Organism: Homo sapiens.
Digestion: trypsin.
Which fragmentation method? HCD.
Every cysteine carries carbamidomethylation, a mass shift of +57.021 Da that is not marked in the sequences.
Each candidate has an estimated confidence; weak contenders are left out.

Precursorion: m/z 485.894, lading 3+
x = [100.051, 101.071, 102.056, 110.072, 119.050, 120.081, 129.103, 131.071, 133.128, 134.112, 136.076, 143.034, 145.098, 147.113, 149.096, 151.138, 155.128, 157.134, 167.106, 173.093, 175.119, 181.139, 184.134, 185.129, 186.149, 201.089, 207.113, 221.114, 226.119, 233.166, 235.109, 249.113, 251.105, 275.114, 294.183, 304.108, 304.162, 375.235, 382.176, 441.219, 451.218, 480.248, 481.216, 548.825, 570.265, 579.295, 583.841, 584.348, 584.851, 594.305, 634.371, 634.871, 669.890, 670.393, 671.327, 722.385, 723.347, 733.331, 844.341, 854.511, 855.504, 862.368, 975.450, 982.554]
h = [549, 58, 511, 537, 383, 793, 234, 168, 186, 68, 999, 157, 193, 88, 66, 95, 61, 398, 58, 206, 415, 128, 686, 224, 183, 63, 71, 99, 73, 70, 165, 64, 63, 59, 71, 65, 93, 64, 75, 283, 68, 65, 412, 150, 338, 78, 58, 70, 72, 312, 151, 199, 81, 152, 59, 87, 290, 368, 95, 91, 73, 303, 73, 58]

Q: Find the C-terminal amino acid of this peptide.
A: R = arginine.

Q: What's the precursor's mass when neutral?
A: The value is 1454.660 Da, the product of (m/z − 1.00728) and 3.

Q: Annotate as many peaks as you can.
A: {"immonium E": 102.06, "immonium H": 110.07, "immonium F": 120.08, "immonium Y": 136.08, "y1": 175.12, "y3^2+": 221.11, "a2": 235.11, "y2": 304.16, "internal-YAF": 382.18, "y3": 441.22, "b4": 481.22, "y4": 570.27, "b6": 723.35, "y5": 733.33, "y6": 862.37, "y7": 975.45}

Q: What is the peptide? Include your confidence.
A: (+42.01)-GYAFIEYEHER
Match confidence: very likely, 90%
Runners-up: none close

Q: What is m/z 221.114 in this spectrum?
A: At m/z 221.114 the ion is y3^2+, which denotes the last 3 residues (HER), charge 2+.

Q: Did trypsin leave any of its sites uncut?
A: None were missed.

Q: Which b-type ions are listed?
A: b4 and b6.

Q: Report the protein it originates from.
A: U1 small nuclear ribonucleoprotein 70 kDa (SNRNP70, P08621), residues 145 to 155.